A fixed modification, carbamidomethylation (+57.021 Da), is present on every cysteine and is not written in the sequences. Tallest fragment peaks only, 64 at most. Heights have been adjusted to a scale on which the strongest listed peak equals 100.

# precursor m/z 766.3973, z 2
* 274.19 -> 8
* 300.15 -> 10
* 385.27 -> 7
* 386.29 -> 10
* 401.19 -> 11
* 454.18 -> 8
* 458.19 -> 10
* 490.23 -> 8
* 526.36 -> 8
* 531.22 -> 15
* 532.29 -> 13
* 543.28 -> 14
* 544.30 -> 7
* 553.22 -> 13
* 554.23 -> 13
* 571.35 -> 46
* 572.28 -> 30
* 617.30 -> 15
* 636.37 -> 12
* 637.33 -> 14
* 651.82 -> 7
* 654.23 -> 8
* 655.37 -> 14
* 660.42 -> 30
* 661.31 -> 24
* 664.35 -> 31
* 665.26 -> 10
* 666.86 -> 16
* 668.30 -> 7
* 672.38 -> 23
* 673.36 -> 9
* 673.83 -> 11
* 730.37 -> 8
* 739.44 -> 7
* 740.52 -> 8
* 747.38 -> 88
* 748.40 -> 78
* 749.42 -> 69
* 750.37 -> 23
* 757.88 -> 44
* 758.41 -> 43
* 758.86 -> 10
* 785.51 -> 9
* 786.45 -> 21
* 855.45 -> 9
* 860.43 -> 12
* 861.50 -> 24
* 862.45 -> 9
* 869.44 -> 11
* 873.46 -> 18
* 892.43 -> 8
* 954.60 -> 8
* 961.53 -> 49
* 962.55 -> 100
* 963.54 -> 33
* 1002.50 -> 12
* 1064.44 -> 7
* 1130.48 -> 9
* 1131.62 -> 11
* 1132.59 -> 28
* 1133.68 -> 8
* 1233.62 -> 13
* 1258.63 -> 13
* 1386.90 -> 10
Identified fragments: 531.22: y4 | 660.42: y5 +E | 747.38: y6 +S | 860.43: y7 +I | 961.53: y8 +T | 1131.62: y10 +GI | 666.86: y12²⁺ +VT | 300.15: b3 +AEV | 401.19: b4 +T | 458.19: b5 +G | 571.35: b6 +I | 672.38: b7 +T | 785.51: b8 +I | 385.27: y3-H2O | 386.29: y3-NH3 | 730.37: y6-NH3 | 543.28: a6 | 757.88: precursor-H2O²⁺ | 673.36: b7+i
What it could be:
1. AEVTGITISEQQQK, probability 0.99
Molecular formula: C64H110N18O25
Calculated mass: 1530.7890 Da
Mass error: -5.8 ppm
Matched intensity: 34%
Bond coverage: 9 of 13
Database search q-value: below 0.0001
Species: Prymnesium parvum
Neutral mass: 1530.780 Da

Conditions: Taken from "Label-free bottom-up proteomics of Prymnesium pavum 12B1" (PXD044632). Source organism: Prymnesium parvum. Recorded for this sample: strain: 12B1; material: lyophilized cell pellet; extract: tryptic peptides (urea/SDS lysate). Proteins were cut into peptides with trypsin. Note that the data were acquired on Orbitrap Fusion with CID fragmentation. Fragment masses are of low resolution, good to about 0.5 m/z.